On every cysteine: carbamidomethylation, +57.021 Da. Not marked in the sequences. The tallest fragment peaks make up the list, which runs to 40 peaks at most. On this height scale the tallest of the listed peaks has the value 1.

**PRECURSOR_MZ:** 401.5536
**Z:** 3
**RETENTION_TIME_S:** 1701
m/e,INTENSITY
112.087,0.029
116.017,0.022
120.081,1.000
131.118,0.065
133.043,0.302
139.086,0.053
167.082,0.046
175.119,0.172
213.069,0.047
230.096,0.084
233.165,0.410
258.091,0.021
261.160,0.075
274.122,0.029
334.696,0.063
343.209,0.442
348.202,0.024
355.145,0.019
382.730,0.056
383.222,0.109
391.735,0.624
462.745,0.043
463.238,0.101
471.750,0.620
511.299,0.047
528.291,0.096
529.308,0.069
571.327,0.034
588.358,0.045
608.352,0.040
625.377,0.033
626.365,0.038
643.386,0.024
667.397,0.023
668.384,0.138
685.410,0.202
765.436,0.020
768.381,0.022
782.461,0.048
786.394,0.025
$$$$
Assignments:
ion	m/z
imm. R-NH3	112.087
imm. F	120.081
imm. C(cam)	133.043
y1	175.119
internal CP-CO	230.096
a2	233.165
internal CP	258.091
b2	261.160
internal LC	274.122
y6-NH3++	334.696
y6++	343.209
internal CPP	355.145
y7-H2O++	382.730
y7-NH3++	383.222
y7++	391.735
y8-H2O++	462.745
y8-NH3++	463.238
y8++	471.750
internal PGSLR	511.299
y9++	528.291
y5-NH3	571.327
y5	588.358
internal PPGSLR	608.352
y6-H2O	667.397
y6-NH3	668.384
y6	685.410
y7-NH3	765.436
y7	782.461
Top hit: FLCPPGSLRR
Probability correct: 99%
Modified residues: only the fixed ones | Formula: C53H87N17O13S | Bonds covered: 6 of 9

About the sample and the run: Organism of origin: Homo sapiens. Sample details: material: intervertebral disc; clinical group: degenerative disc disease. Proteolytic enzyme: trypsin. These are HCD spectra acquired on Q Exactive HF.